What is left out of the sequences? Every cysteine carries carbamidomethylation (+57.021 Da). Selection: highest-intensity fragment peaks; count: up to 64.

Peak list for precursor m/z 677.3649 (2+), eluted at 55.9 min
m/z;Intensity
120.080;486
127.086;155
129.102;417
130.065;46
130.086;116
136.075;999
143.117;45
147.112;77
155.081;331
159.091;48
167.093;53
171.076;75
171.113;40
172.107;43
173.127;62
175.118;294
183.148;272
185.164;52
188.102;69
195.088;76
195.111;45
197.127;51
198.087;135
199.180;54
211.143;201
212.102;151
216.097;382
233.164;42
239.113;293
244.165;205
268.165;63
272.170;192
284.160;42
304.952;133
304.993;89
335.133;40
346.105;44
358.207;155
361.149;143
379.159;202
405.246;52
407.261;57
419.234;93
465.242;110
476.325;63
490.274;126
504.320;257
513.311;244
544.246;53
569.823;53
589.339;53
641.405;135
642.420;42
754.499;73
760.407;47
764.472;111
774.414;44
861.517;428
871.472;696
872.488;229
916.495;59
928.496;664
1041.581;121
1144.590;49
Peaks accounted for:
  175.12 y(1)
  272.17 y(2)
  419.23 y(3)
  490.27 y(4)
  589.34 y(5)
  774.41 y(7)
  871.47 y(8)
  928.50 y(9)
  1041.58 y(10)
  569.82 y(11)²⁺
  216.10 b(3)
  198.09 b(3)-H2O
  465.24 b(6)-H2O
  188.10 a(3)
  212.10 GPG internal
  268.17 GPL internal
  120.08 immonium F
Top candidate: SAGPLGPGQVAFPR
How sure: 0.99
Mods: none; Molecular formula: C61H96N18O17; Precursor error: -3.6 ppm; Intensity explained: 36%; Cleavages seen: 10 of 13; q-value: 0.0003; Measured neutral mass: 1352.715 Da; Stretches of unproven order: S1-G3, G8-Q9

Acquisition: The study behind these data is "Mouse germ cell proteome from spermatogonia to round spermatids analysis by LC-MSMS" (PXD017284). Species: Mus musculus. Conditions of this sample: material: male germ cells; fraction: fraction 5. Digested with trypsin. Instrument: Q Exactive HF; fragmentation: HCD.